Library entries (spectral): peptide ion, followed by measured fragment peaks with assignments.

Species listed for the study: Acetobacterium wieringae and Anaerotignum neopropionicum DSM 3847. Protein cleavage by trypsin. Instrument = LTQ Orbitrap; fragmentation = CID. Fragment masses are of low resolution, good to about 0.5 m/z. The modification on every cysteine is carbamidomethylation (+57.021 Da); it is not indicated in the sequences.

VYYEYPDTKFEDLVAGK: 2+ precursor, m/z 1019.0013
381.16 3
426.23 3 b(3)
456.19 6
487.36 9 y(5)
510.29 3
527.17 3 a(4)
537.15 3 b(4)-H2O
554.73 7
574.19 2
602.64 2
619.27 3
660.44 4 y(12)++
673.45 5
690.21 4 a(5)
700.36 2 b(5)-H2O
718.05 10 b(5)
733.21 3
741.99 18 y(13)++
797.25 3 b(6)-H2O
806.56 5 y(14)++
814.33 6
815.42 2
833.35 6
878.30 7 y(8)
879.49 4 y(8) isotope
888.24 32 y(15)++
946.23 4
969.47 3 y(16)++
970.09 5
1000.80 3
1001.54 4
1006.61 6 y(9)
1009.99 8 prec-H2O++
1045.36 7
1046.40 3
1094.42 2
1107.56 18 y(10)
1108.70 6 y(10) isotope
1116.39 5
1117.47 3
1173.48 3
1208.52 2
1222.59 13 y(11)
1223.39 4
1288.65 2 b(10)-H2O
1301.75 9 y(12)-H2O
1302.76 2 y(12)-H2O isotope
1318.95 9
1319.60 100 y(12)
1320.53 49 y(12) isotope
1321.63 2
1435.38 3
1436.56 2
1464.75 3 y(13)-H2O
1482.70 26 y(13)
1483.63 7 y(13) isotope
1550.47 17 b(12)
1551.67 14
1611.69 4 y(14)
1612.68 3 y(14) isotope
1762.73 9 b(14)
1763.64 4 b(14) isotope
1833.66 5 b(15)
1834.71 5 b(15) isotope
Certainty: 99%